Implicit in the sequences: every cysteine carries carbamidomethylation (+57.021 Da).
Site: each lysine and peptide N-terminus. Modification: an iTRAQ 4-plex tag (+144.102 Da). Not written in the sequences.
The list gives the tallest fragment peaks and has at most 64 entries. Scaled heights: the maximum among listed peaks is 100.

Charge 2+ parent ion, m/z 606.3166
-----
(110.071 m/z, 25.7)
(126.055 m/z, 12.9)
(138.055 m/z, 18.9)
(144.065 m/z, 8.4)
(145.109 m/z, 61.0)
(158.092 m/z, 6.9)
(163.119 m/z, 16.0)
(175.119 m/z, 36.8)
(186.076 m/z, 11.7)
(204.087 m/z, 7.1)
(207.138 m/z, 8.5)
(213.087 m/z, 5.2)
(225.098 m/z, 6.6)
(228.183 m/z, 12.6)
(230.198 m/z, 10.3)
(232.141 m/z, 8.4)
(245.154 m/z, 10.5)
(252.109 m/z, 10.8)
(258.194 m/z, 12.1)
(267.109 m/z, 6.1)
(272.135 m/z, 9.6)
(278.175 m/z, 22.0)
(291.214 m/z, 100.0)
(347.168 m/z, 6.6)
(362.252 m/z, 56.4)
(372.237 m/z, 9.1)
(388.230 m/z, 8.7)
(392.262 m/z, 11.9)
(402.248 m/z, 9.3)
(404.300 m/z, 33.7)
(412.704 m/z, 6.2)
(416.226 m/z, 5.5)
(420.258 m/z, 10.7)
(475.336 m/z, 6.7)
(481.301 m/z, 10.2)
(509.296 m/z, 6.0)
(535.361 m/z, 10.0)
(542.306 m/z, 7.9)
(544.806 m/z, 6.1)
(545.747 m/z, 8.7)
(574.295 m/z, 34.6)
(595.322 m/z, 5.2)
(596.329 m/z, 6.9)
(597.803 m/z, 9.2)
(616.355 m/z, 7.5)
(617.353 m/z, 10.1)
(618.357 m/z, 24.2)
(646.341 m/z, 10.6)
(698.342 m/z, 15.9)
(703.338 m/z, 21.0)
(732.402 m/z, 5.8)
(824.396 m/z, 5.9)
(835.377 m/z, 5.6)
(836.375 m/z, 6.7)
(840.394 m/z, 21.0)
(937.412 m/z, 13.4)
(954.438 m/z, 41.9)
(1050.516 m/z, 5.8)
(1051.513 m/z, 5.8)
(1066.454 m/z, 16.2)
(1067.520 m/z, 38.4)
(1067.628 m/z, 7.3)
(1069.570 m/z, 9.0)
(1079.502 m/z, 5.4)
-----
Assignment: INHEGEVNR
Match probability: 99%
Elemental formula: C47[13C]3H82N17[15N]O17
Calculated monoisotopic mass: 1210.6176 Da
Share of listed intensity explained: 36%
Cleavages seen: 6 of 8
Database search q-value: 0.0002
Precursor neutral mass: 1210.619 Da
Residues whose order the peaks leave open: G5-E6, V7-N8
Fragment ions: imm. H 110.071, cleaved tag 145.109, y1-NH3 158.092, y1 175.119, a1 230.198, b1 258.194, y2-NH3 272.135, b2 372.237, y3 388.230, b6²⁺ 412.704, a3 481.301, b3 509.296, y5 574.295, prec-NH3²⁺ 597.803, y6 703.338, b6 824.396, y7 840.394, y8-NH3 937.412, y8 954.438

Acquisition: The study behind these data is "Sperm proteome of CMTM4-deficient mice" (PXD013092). Derived from Mus musculus. The sample: material: sperm; itraq mix: Cmtm4 knockout and wild type. Proteolytic enzyme: trypsin. The mass spectrometer used for acquisition was Q Exactive.